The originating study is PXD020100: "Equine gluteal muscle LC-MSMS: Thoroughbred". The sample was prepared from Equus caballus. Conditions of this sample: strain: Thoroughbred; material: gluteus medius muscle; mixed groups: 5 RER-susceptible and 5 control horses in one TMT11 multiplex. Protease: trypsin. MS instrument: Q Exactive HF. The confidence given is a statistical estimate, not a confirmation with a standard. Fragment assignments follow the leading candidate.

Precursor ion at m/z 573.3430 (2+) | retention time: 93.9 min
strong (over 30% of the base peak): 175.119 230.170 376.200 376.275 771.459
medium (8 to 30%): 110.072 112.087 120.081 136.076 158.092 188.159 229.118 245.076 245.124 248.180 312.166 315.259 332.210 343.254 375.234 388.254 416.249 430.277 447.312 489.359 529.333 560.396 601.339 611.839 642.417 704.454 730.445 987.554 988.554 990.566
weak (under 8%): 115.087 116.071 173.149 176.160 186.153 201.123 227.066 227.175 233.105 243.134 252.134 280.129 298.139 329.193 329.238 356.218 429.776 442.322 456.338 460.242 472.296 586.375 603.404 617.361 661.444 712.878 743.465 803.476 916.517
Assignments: immonium R-NH3 112.087 | y1-NH3 158.092 | y1 175.119 | tag ion 230.170 | y2-NH3 245.124 | internal LLE 356.218 | y3 375.234 | a1 388.254 | b1 416.249 | b2 529.333 | y5 617.361 | b3 642.417 | y6 730.445 | a4 743.465 | b4 771.459
Potential peptides:
1. (tmt)-WLLELSR, 99%
Matched intensity: 37% | Cleavages seen: 5 of 6 | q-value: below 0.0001 | Source protein: Glycogen debranching enzyme (AGL, A8BQB4) | Residues: 1297-1303 | Residues the ladder does not order: L5-S6